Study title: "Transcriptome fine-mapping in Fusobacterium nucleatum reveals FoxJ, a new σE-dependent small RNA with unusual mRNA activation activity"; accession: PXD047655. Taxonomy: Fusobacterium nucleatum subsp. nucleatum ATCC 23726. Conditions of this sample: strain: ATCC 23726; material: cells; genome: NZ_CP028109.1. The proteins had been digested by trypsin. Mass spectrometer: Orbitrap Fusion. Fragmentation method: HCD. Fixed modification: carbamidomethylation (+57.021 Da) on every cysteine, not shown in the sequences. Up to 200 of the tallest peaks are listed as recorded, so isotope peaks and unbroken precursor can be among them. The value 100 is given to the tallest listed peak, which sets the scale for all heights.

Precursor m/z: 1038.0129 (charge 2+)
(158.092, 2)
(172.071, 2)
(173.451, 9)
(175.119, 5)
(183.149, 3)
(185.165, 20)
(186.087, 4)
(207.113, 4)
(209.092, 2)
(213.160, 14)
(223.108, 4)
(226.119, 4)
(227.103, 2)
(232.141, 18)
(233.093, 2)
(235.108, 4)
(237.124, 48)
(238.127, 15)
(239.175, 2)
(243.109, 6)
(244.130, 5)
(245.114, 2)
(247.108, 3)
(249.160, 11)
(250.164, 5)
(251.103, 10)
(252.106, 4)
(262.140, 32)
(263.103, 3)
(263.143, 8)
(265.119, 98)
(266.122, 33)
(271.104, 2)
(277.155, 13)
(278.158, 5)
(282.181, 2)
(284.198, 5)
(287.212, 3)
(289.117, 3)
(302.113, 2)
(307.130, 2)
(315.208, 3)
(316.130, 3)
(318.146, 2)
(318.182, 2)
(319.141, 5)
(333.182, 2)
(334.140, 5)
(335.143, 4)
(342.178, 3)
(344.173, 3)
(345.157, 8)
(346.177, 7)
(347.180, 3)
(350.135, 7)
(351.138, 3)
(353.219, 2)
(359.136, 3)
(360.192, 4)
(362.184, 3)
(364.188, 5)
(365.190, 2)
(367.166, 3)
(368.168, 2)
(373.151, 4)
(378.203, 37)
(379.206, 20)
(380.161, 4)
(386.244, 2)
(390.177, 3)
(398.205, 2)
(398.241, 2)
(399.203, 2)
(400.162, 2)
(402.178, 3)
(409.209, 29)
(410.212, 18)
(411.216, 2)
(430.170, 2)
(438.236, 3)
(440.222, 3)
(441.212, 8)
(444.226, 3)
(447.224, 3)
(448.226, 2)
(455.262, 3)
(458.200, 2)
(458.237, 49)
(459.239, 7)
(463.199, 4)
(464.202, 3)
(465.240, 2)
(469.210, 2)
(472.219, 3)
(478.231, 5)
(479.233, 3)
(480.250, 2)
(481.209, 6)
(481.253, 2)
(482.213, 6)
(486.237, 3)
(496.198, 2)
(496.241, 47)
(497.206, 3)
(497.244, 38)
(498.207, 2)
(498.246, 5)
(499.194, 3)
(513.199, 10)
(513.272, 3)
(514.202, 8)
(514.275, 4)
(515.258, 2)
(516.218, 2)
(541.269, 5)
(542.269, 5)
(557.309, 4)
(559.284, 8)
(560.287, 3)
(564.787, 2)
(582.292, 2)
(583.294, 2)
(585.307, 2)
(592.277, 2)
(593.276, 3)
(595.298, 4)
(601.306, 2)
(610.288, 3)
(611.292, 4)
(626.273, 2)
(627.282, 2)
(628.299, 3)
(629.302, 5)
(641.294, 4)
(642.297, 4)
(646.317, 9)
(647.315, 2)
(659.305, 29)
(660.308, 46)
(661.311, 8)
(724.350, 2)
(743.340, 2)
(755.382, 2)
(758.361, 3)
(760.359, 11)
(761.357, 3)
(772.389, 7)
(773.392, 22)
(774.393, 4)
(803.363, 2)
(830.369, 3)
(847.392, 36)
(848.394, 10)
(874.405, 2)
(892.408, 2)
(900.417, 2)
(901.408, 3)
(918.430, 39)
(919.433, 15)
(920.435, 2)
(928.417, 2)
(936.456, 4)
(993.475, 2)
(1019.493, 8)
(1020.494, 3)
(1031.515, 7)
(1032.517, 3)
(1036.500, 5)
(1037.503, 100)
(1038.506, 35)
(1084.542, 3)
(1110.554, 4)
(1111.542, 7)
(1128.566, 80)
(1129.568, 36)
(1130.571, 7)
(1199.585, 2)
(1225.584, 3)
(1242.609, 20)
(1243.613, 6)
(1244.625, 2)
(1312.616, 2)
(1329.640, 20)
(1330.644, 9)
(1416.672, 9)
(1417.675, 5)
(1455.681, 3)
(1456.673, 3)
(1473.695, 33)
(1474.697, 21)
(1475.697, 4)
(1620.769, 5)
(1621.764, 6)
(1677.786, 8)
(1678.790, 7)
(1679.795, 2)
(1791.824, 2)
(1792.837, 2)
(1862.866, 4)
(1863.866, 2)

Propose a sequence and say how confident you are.
IVANGFGSSNPIASNSTPEGR [0.99]

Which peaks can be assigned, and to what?
m/z 158.092: y1-17
m/z 172.071: NG internal
m/z 175.119: y1
m/z 185.165: a2
m/z 186.087: AN internal
m/z 209.092: PE-18 internal
m/z 213.160: b2
m/z 227.103: PE internal
m/z 232.141: y2
m/z 243.109: ANG internal
m/z 271.104: SSN-18 internal
m/z 282.181: PIA internal
m/z 284.198: b3
m/z 289.117: SSN internal
m/z 319.141: NGF internal
m/z 342.178: VANG internal
m/z 390.177: ANGF internal
m/z 398.241: b4
m/z 438.236: b5-17
m/z 440.222: y4-18
m/z 441.212: y4-17
m/z 455.262: b5
m/z 458.237: y4
m/z 459.239: y4 isotope
m/z 541.269: y5-18
m/z 559.284: y5
m/z 560.287: y5 isotope
m/z 564.787: y11^2
m/z 585.307: b6-17
m/z 646.317: y6
m/z 647.315: y6 isotope
m/z 743.340: y7-17
m/z 760.359: y7
m/z 761.357: y7 isotope
m/z 830.369: y8-17
m/z 847.392: y8
m/z 848.394: y8 isotope
m/z 900.417: y9-18
m/z 901.408: y9-17
m/z 918.430: y9
m/z 919.433: y9 isotope
m/z 920.435: y9 2nd isotope
m/z 1031.515: y10
m/z 1032.517: y10 isotope
m/z 1110.554: y11-18
m/z 1111.542: y11-17
m/z 1128.566: y11
m/z 1129.568: y11 isotope
m/z 1130.571: y11 2nd isotope
m/z 1225.584: y12-17
m/z 1242.609: y12
m/z 1243.613: y12 isotope
m/z 1244.625: y12 2nd isotope
m/z 1312.616: y13-17
m/z 1329.640: y13
m/z 1330.644: y13 isotope
m/z 1416.672: y14
m/z 1417.675: y14 isotope
m/z 1455.681: y15-18
m/z 1456.673: y15-17
m/z 1473.695: y15
m/z 1474.697: y15 isotope
m/z 1475.697: y15 2nd isotope
m/z 1620.769: y16
m/z 1621.764: y16 isotope
m/z 1677.786: y17
m/z 1678.790: y17 isotope
m/z 1679.795: y17 2nd isotope
m/z 1791.824: y18
m/z 1792.837: y18 isotope
m/z 1862.866: y19
m/z 1863.866: y19 isotope